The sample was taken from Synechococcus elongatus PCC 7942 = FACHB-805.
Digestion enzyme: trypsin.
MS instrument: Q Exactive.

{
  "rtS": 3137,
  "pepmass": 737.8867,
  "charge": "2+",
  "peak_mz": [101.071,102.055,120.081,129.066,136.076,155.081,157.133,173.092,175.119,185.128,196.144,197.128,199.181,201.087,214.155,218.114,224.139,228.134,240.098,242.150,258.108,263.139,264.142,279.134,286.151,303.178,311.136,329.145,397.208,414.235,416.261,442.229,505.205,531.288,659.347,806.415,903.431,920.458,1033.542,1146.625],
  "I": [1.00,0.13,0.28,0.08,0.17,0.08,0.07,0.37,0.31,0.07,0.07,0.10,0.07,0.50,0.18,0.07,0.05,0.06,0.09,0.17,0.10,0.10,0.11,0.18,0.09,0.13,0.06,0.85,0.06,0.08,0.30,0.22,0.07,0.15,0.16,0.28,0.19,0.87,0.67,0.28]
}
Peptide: AEQLINFQDIQR
Confidence in the match: 99%
Mods: none; Elemental formula: C64H103N19O21; Calculated monoisotopic mass: 1473.7576 Da; Precursor error: +0.9 ppm; Cleavages seen: 10 of 11; Protein match: DUF2971 domain-containing protein (Synpcc7942_0761, Q31Q76); Position in protein: 74-85; Organism: Synechococcus elongatus; Peptide ends: one end was not made by the enzyme
Peaks accounted for: {"y1": 175.12, "y2": 303.18, "y3": 416.26, "y4": 531.29, "y5": 659.35, "y6": 806.42, "y7": 920.46, "y8": 1033.54, "y9": 1146.63, "b2": 201.09, "b3": 329.15, "b4": 442.23, "y2-NH3": 286.15, "y7-NH3": 903.43, "b3-H2O": 311.14, "a2": 173.09, "a4": 414.24, "int QL-CO": 214.16, "int IN": 228.13, "int EQ-H2O": 240.10, "int QL": 242.15, "int EQ": 258.11, "int NFQD": 505.21, "immonium Q": 101.07, "immonium E": 102.06, "immonium F": 120.08}